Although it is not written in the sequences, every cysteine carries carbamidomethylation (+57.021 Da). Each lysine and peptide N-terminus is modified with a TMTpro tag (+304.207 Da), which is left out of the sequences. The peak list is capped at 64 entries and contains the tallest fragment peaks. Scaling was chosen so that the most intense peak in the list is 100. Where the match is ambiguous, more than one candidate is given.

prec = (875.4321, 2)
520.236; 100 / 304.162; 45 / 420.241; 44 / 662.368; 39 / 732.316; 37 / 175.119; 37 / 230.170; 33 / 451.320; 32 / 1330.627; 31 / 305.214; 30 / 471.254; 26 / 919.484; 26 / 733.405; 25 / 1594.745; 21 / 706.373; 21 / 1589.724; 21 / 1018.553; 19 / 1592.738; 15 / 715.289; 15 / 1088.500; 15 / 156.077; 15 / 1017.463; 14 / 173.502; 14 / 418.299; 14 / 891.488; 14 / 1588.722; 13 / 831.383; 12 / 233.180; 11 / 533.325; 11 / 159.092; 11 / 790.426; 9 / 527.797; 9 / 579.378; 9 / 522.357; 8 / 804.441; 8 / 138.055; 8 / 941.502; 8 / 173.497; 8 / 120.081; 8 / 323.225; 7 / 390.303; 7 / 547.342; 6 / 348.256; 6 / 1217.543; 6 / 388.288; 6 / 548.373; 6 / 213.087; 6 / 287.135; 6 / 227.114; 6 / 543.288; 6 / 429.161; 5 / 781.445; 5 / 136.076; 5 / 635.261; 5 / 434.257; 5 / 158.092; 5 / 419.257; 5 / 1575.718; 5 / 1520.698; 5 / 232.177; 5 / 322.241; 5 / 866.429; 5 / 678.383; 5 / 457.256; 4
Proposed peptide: DLEAWVPDSEER
Probability correct: 99%
Alternatives: none found
Mods: only the fixed ones
Molecular formula: C70[13C]7H117N17[15N]2O27
Calculated monoisotopic mass: 1748.8542 Da
Error: -2.6 ppm
Bonds covered: 10 of 11
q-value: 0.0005
Source protein: Coiled-coil domain containing 97 (Ccdc97, D4A4L2)
Protein's organism: Rattus norvegicus
Interpreted peaks: y1-NH3 at 158.092, immonium W at 159.092, y1 at 175.119, internal-PD at 213.087, y2-NH3 at 287.135, y2 at 304.162, cleaved tag at 305.214, b1 at 420.241, internal-PDSE at 429.161, y4 at 520.236, b2 at 533.325, y5 at 635.261, b3 at 662.368, y6-NH3 at 715.289, y6 at 732.316, b4 at 733.405, y7 at 831.383, precursor-H2O^2 at 866.429, a5 at 891.488, b5 at 919.484, y8 at 1017.463, b6 at 1018.553, y9 at 1088.500, y10 at 1217.543, y11 at 1330.627

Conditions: Derived from Rattus norvegicus. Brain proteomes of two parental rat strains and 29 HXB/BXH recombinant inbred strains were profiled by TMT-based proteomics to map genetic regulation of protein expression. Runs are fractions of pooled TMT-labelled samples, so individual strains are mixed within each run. Sample conditions: material: whole brain. Digestion was done with trypsin. Mass spectrometer: Orbitrap Fusion. Fragmentation method: HCD.